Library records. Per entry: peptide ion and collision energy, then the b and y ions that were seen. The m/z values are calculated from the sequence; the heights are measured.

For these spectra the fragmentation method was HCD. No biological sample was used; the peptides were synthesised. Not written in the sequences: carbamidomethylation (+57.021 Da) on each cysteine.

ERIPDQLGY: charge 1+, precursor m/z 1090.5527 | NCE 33
182.081	2	y(1)
239.103	2	y(2)
286.151	18	b(2)
399.235	13	b(3)
480.245	2	y(4)
611.315	100	b(5)
692.325	24	y(6)
739.373	9	b(6)
805.409	6	y(7)
852.457	4	b(7)
909.479	9	b(8)
961.510	25	y(8)

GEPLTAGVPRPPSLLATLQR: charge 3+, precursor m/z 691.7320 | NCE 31
175.119	3	y(1)
187.071	5	b(2)
284.124	6	b(3)
397.208	2	b(4)
498.256	3	b(5)
517.309	1	y(4)
548.330	3	y(10)(2+)
569.293	2	b(6)
588.346	2	y(5)
674.907	33	y(12)(2+)
724.441	7	y(13)(2+)
752.952	59	y(14)(2+)
788.470	46	y(15)(2+)
838.994	100	y(16)(2+)
895.536	17	y(17)(2+)
944.062	17	y(18)(2+)
1095.652	5	y(10)

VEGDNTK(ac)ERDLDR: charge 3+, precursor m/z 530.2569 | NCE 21
229.118	18	b(2)
518.257	2	y(4)
537.781	1	y(8)(2+)
594.802	4	y(9)(2+)
652.315	2	y(10)(2+)
680.826	100	y(11)(2+)
745.348	28	y(12)(2+)

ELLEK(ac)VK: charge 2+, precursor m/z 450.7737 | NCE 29
147.113	21	y(1)
243.134	29	b(2)
246.181	20	y(2)
329.710	28	y(5)(2+)
386.252	2	y(6)(2+)
416.287	62	y(3)
545.329	100	y(4)
658.413	96	y(5)
771.497	4	y(6)

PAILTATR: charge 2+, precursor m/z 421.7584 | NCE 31
169.097	92	b(2)
175.119	24	y(1)
276.167	2	y(2)
282.181	36	b(3)
347.204	10	y(3)
395.265	2	b(4)
448.251	53	y(4)
561.336	96	y(5)
674.420	100	y(6)
745.457	94	y(7)

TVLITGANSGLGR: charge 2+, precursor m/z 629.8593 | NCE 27
175.119	2	y(1)
201.123	43	b(2)
232.140	3	y(2)
314.207	51	b(3)
402.246	3	y(4)
416.717	7	y(9)(2+)
427.292	9	b(4)
473.259	4	y(10)(2+)
489.278	4	y(5)
528.339	4	b(5)
529.801	10	y(11)(2+)
603.321	9	y(6)
674.358	9	y(7)
731.379	45	y(8)
832.427	100	y(9)
945.511	33	y(10)
1058.595	29	y(11)

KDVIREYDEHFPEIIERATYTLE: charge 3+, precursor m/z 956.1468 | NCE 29
148.060	13	y(1)
244.129	1	b(2)
261.145	16	y(2)
362.192	3	y(3)
525.255	1	y(4)
574.783	3	b(9)(2+)
643.312	82	b(10)(2+)
716.846	100	b(11)(2+)
717.877	15	y(12)(2+)
765.373	3	b(12)(2+)
791.412	3	y(13)(2+)
829.894	9	b(13)(2+)
853.441	3	y(7)
886.436	6	b(14)(2+)
904.489	1	b(7)
924.462	3	y(15)(2+)
942.978	1	b(15)(2+)
982.484	6	y(8)
1019.516	19	b(8)
1095.568	10	y(9)
1121.069	1	b(18)(2+)
1148.558	9	b(9)
1171.592	1	b(19)(2+)
1208.652	6	y(10)
1253.124	3	b(20)(2+)
1285.617	9	b(10)
1303.648	7	b(21)(2+)
1337.695	3	y(11)
1369.669	1	y(22)(2+)
1432.686	4	b(11)
1434.747	34	y(12)

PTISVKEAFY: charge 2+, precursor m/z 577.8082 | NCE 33
182.081	100	y(1)
199.108	69	b(2)
312.192	8	b(3)
329.150	20	y(2)
399.224	12	b(4)
413.737	7	b(8)(2+)
657.324	34	y(5)
755.430	10	b(7)
756.393	15	y(6)
826.467	19	b(8)
843.425	50	y(7)
956.509	32	y(8)
1057.556	13	y(9)

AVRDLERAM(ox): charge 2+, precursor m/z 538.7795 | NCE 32
166.053	87	y(1)
171.113	39	b(2)
237.090	28	y(2)
327.214	32	b(3)
393.191	19	y(3)
420.738	100	b(7)(2+)
453.727	8	y(7)(2+)
456.257	55	b(8)(2+)
522.234	12	y(4)
555.325	15	b(5)
635.318	38	y(5)
684.367	78	b(6)
750.345	55	y(6)
911.506	16	b(8)

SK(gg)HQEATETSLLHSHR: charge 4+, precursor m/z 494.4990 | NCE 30
175.119	24	y(1)
242.117	3	b(5)(3+)
268.638	29	y(4)(2+)
298.151	4	b(4)(2+)
312.178	11	y(2)
325.180	14	y(5)(2+)
330.177	4	b(2)
362.672	11	b(5)(2+)
381.722	9	y(6)(2+)
394.207	6	y(10)(3+)
398.191	12	b(6)(2+)
399.210	49	y(3)
425.238	22	y(7)(2+)
475.762	100	y(8)(2+)
536.269	83	y(4)
540.283	54	y(9)(2+)
549.273	41	y(14)(3+)
590.807	81	y(10)(2+)
607.276	6	b(10)(2+)
626.326	46	y(11)(2+)
649.353	36	y(5)
663.818	4	b(11)(2+)
690.847	13	y(12)(2+)
724.337	6	b(5)
754.876	14	y(13)(2+)
762.437	12	y(6)
795.374	7	b(6)
823.406	12	y(14)(2+)
849.469	14	y(7)
950.517	10	y(8)
1079.559	4	y(9)

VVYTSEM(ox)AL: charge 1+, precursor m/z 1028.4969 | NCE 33
199.144	79	b(2)
203.139	16	y(2)
350.174	100	y(3)
362.207	48	b(3)
463.255	30	b(4)
479.217	27	y(4)
679.330	24	b(6)

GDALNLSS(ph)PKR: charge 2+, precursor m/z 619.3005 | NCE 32
173.056	11	b(2)
175.119	34	y(1)
244.093	100	b(3)
357.177	14	b(4)
400.267	52	y(3)
441.216	11	y(7)(2+)
471.220	14	b(5)
497.758	8	y(8)(2+)
532.245	7	b(10)(2+)
567.265	15	y(4)
584.304	13	b(6)
654.297	32	y(5)
767.381	27	y(6)
881.424	49	y(7)
994.508	9	y(8)

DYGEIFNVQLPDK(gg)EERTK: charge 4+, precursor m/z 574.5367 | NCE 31
147.113	4	y(1)
248.160	1	y(2)
279.098	20	b(2)
336.119	9	b(3)
372.860	5	y(8)(3+)
404.262	4	y(3)
410.554	2	y(9)(3+)
452.746	7	y(6)(2+)
453.241	3	y(10)(3+)
465.162	21	b(4)
486.263	1	y(11)(3+)
510.259	3	y(7)(2+)
533.304	5	y(4)
558.786	100	y(8)(2+)
573.300	1	y(13)(3+)
578.246	12	b(5)
615.328	56	y(9)(2+)
662.347	10	y(5)
679.357	43	y(10)(2+)
725.314	7	b(6)
728.891	31	y(11)(2+)
785.913	40	y(12)(2+)
839.357	7	b(7)
859.447	40	y(13)(2+)
904.485	8	y(6)
915.989	10	y(14)(2+)
938.425	4	b(8)
1019.512	4	y(7)
1116.564	32	y(8)
1229.648	4	y(9)
1357.707	1	y(10)

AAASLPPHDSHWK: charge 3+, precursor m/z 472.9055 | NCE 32
143.081	29	b(2)
147.113	7	y(1)
214.119	6	b(3)
333.192	8	y(2)
405.188	9	y(6)(2+)
453.714	14	y(7)(2+)
502.241	100	y(8)(2+)
557.283	6	y(4)
558.783	4	y(9)(2+)
602.299	1	y(10)(2+)
637.817	5	y(11)(2+)
672.310	6	y(5)
809.369	7	y(6)
906.422	24	y(7)
1003.474	27	y(8)